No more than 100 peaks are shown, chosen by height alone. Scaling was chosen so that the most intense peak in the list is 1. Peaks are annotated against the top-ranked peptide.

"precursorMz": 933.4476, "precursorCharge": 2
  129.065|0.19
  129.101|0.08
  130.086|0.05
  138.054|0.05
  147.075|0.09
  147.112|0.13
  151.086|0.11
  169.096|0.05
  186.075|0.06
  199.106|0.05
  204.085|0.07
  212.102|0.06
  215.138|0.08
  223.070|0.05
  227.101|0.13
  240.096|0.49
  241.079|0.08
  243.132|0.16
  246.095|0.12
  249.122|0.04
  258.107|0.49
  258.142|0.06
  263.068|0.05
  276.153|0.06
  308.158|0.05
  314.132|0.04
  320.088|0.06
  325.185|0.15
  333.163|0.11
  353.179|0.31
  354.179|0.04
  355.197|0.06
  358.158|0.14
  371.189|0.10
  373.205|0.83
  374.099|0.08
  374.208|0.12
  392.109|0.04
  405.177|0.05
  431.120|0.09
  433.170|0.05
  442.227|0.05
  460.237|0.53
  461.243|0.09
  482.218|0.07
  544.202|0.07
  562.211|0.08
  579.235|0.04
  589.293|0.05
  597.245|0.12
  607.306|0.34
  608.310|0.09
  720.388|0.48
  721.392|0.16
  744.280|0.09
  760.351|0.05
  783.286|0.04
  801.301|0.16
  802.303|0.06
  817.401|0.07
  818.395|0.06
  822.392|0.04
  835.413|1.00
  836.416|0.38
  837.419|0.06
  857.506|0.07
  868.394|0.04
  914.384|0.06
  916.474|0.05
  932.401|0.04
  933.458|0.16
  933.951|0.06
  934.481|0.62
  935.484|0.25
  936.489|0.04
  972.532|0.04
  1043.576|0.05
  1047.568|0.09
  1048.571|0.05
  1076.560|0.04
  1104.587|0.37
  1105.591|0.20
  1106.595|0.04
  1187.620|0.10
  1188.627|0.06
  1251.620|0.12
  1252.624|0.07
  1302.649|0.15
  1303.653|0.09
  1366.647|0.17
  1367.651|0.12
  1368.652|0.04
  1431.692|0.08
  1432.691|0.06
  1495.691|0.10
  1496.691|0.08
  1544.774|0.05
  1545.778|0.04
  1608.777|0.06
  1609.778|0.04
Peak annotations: 129.101 y1-H2O; 130.086 y1-NH3; 147.112 y1; 199.106 internal PE-CO; 215.138 internal LQ(deam)-CO; 227.101 internal PE; 240.096 b2-H2O; 241.079 b2-NH3; 243.132 internal LQ(deam); 258.107 b2; 258.142 y2-H2O; 263.068 internal DM(ox); 276.153 y2; 314.132 internal SPE; 320.088 internal DM(ox)G; 353.179 b3-H2O; 354.179 b3-H2O isotope; 355.197 y3-H2O; 358.158 internal LQ(deam)D; 371.189 b3; 373.205 y3; 374.208 y3 isotope; 392.109 internal Q(deam)DM(ox); 433.170 internal DM(ox)GL; 442.227 y4-H2O; 460.237 y4; 461.243 y4 isotope; 482.218 b4-H2O; 589.293 y5-H2O; 597.245 b5-H2O; 607.306 y5; 608.310 y5 isotope; 720.388 y6; 721.392 y6 isotope; 744.280 b6-H2O; 801.301 b7-H2O; 802.303 b7-H2O isotope; 817.401 y7-H2O; 818.395 y7-NH3; 835.413 y7; 836.416 y7 isotope; 837.419 y7 2nd isotope; 868.394 b8-CH4SO; 914.384 b8-H2O; 916.474 y8-H2O; 1047.568 y9; 1048.571 y9 isotope; 1104.587 y10; 1105.591 y10 isotope; 1106.595 y10 2nd isotope; 1187.620 y11-CH4SO; 1188.627 y11-CH4SO isotope; 1251.620 y11; 1252.624 y11 isotope; 1302.649 y12-CH4SO; 1303.653 y12-CH4SO isotope; 1366.647 y12; 1367.651 y12 isotope; 1368.652 y12 2nd isotope; 1431.692 y13-CH4SO; 1432.691 y13-CH4SO isotope; 1495.691 y13; 1496.691 y13 isotope; 1544.774 y14-CH4SO; 1545.778 y14-CH4SO isotope; 1608.777 y14; 1609.778 y14 isotope
Matches: {"EQLQ(deam)DM(ox)GLVDLFSPEK": "confident, 99%"}
PTMs: deamidation on Q4 and oxidation on M6
Elemental formula: C81H128N18O30S
Theoretical neutral mass: 1864.8764 Da
Backbone bonds with an ion: 13 of 15
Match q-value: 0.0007
Protein: Antithrombin-III (SERPINC1, P01008)
Position in protein: 365-380

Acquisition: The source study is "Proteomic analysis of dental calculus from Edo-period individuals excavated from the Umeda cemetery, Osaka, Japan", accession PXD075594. Derived from Homo sapiens. The sample: material: dental calculus (archaeological). The digesting enzyme was trypsin. Fragmentation by HCD; spectra measured on Q Exactive Plus.